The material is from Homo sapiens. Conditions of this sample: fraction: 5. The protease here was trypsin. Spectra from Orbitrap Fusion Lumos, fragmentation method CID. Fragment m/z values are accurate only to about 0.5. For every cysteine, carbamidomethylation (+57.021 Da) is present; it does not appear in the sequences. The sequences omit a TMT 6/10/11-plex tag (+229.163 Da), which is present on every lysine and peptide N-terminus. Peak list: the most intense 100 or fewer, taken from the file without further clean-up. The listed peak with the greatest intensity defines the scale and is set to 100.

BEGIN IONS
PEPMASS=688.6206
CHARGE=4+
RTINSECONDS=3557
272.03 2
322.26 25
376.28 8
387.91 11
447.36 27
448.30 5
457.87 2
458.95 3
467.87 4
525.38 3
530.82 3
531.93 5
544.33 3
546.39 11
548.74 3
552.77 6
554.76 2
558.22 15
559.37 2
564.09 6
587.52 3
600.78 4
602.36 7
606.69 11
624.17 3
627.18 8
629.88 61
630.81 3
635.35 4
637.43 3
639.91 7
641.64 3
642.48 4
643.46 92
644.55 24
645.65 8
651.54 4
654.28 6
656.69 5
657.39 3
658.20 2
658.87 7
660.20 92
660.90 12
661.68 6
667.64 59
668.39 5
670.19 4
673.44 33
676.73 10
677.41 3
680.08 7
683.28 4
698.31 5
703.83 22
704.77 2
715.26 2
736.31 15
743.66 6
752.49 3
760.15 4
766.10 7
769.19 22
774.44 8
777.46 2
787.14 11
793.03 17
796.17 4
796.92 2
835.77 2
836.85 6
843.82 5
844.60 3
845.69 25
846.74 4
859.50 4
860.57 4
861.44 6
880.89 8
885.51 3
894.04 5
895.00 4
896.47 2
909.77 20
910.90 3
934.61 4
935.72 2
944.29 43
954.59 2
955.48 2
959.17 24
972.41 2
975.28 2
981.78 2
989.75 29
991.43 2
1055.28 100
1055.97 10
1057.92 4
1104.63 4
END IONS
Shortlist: {"VKTEQQESDSVQCMPVAK": "very strong, 99%"}
PTMs: only the fixed ones | Calculated monoisotopic mass: 2750.4551 Da | Error: -0.7 ppm | Intensity explained: 37% | Bond coverage: 6 of 17 | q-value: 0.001 | Source protein: Nucleus accumbens-associated protein 1 (NACC1, Q96RE7) | Protein's organism: Homo sapiens | Order not fixed by the main ion series: V1-Q12
Identified fragments: 322.26 [y4^2+], 376.28 [y1], 387.91 [y5^2+], 447.36 [y2], 448.30 [y2 13C], 546.39 [y3], 643.46 [y4], 644.55 [y4 13C], 673.44 [y10-18^2+], 774.44 [y5], 787.14 [b10-18^2+], 845.69 [b11^2+ or y13-18^2+], 934.61 [y6], 935.72 [y6 13C], 989.75 [b13^2+], 1055.28 [b14^2+]